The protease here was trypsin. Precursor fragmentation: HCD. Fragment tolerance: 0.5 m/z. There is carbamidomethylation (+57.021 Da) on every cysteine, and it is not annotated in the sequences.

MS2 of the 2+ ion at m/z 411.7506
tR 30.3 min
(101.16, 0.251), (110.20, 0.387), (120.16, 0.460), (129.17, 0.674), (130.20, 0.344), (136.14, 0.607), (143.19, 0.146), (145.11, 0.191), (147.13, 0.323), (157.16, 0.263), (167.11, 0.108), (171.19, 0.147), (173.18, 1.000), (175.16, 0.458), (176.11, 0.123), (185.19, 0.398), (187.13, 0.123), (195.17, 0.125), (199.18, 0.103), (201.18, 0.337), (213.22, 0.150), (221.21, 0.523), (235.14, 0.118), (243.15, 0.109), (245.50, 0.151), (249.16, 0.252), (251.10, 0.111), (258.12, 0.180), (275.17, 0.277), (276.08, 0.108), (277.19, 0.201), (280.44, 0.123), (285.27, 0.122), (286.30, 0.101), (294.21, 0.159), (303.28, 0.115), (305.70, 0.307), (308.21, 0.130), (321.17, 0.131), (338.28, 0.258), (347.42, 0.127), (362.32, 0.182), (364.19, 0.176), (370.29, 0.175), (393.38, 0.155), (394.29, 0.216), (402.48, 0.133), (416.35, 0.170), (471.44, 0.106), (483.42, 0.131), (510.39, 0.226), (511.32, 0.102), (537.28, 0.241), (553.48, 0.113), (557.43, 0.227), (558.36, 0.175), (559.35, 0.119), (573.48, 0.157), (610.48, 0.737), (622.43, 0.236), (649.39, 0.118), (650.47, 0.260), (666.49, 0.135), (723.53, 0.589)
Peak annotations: 129.17 is a(2) | 723.53 is y(6) | 175.16 is y(1) | 110.20 is imm. H | 157.16 is b(2) | 294.21 is y(2)-H2O | 666.49 is y(5) | 553.48 is y(4)
ID: VGILQHR
Assignment confidence: 75%
Close rivals: other (25%)
Precursor neutral mass: 821.487 Da